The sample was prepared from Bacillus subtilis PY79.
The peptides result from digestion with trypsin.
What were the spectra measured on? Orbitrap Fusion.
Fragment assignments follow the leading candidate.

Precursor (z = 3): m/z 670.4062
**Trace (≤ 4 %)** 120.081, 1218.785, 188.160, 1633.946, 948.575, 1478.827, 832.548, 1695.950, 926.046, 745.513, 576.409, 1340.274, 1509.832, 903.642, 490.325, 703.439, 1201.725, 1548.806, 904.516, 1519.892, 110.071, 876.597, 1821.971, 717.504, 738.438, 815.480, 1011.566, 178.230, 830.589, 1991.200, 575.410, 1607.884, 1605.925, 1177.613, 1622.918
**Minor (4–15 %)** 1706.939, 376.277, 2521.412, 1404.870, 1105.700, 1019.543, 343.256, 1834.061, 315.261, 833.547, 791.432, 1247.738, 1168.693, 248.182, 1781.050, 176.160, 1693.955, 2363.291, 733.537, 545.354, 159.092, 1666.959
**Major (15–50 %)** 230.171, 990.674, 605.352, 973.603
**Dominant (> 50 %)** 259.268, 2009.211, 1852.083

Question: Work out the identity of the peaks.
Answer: 120.081 [Imm-F], 159.092 [Imm-W], 230.171 [intact tag], 315.261 [a1], 343.256 [b1], 376.277 [y1], 490.325 [b2], 605.352 [b3], 733.537 [y2], 791.432 [b4], 903.642 [y4], 904.516 [b5], 990.674 [y5], 1019.543 [b6], 1105.700 [y6], 1177.613 [b8], 1218.785 [y7], 1404.870 [y8], 1519.892 [y9], 1633.946 [b10], 1666.959 [y10], 2009.211 [parent]

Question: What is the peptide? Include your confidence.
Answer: (tmt)-LFDWIDSAVK(tmt)K(tmt) (99%)

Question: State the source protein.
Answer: Uncharacterized protein YvlB (yvlB, O34628), residues 70 to 80.

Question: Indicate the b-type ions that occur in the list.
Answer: b1, b2, b3, b4, b5, b6, b8 and b10.

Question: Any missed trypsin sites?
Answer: 1 (after K10).

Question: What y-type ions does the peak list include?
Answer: y1, y2, y4, y5, y6, y7, y8, y9 and y10.